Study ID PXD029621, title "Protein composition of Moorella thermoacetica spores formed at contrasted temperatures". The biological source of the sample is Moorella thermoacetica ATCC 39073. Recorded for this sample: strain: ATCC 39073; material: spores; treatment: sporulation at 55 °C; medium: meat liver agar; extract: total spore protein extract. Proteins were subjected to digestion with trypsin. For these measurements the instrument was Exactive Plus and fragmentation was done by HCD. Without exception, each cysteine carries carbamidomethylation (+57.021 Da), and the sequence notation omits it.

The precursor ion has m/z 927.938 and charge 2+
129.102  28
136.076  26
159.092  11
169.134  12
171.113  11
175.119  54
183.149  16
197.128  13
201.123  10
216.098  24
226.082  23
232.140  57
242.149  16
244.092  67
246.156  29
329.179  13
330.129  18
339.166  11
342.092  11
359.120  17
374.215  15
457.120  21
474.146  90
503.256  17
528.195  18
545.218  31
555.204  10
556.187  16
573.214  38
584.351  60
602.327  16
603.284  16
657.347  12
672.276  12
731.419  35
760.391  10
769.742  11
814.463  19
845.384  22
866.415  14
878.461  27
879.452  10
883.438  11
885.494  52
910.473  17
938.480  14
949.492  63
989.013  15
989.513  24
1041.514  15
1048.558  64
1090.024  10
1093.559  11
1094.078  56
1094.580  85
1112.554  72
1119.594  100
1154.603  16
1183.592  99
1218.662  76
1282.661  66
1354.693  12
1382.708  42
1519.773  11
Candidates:
  NEDDVVAYAM[Oxidation]FPQIAR [0.99]
Matched intensity: 63%; Residues the ladder does not order: N1-E2, P12-I14
Annotated peaks:
y1 175.119
y2 246.156
y5 584.351
y6 731.419
y7 878.461
y8 949.492
y9 1112.554
y10 1183.592
y11 1282.661
b2 244.092
b3 359.120
b4 474.146
b5 573.214
y8-CH4SO 885.494
y9-CH4SO 1048.558
y10-CH4SO 1119.594
y11-CH4SO 1218.662
b2-H2O 226.082
b3-NH3 342.092
b4-NH3 457.120
b5-H2O 555.204
b5-NH3 556.187
a2 216.098
a5 545.218
int. VA 171.113
int. QI 242.149
int. DDV 330.129
immonium Y 136.076